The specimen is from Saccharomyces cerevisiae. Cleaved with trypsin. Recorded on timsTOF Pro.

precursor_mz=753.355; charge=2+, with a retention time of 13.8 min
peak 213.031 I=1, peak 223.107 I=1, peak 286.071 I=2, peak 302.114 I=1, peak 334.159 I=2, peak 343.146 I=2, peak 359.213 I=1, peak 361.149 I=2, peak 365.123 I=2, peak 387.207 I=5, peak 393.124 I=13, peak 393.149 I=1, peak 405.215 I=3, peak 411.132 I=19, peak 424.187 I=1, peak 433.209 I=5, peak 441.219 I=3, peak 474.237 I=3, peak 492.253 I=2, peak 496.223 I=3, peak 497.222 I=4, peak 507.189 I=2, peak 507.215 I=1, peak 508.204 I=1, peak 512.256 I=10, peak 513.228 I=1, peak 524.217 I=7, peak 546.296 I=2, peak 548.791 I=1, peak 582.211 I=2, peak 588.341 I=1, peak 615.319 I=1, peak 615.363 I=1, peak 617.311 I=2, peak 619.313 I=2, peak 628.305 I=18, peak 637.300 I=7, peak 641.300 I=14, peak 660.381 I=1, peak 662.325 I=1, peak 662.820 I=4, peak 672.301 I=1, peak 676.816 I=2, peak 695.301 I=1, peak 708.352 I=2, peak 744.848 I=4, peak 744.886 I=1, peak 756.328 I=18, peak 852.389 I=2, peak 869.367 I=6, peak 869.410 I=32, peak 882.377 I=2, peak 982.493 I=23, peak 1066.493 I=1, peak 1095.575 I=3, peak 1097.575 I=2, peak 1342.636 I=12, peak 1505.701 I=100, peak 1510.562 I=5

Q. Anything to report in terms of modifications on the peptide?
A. Yes - carbamidomethylation on C3.

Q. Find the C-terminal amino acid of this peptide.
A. Arginine, R.

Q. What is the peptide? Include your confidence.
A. YSC[+57.0215]IILDEAHER [0.99]

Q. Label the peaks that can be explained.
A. 1505.70 (precursor), 869.41 (y7), 982.49 (y8), 411.13 (b3), 756.33 (y6), 628.31 (y10²⁺), 641.30 (y5), 393.12 (b3-H2O), 1342.64 (y11), 512.26 (y4), 524.22 (b4), 637.30 (b5), 387.21 (C[+57.0215]II internal), 744.85 (precursor-NH3²⁺), 662.82 (y11-H2O²⁺), 474.24 (SC[+57.0215]II internal), 1095.58 (y9), 441.22 (y3), 496.22 (a4), 852.39 (y7-NH3), 223.11 (a2)

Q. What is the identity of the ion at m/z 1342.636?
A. Peak at m/z 1342.636, assigned y11: the last 11 residues (SCIILDEAHER), charge 1+.

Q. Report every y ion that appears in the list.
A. y3, y4, y5, y6, y7, y8, y9, y10 and y11.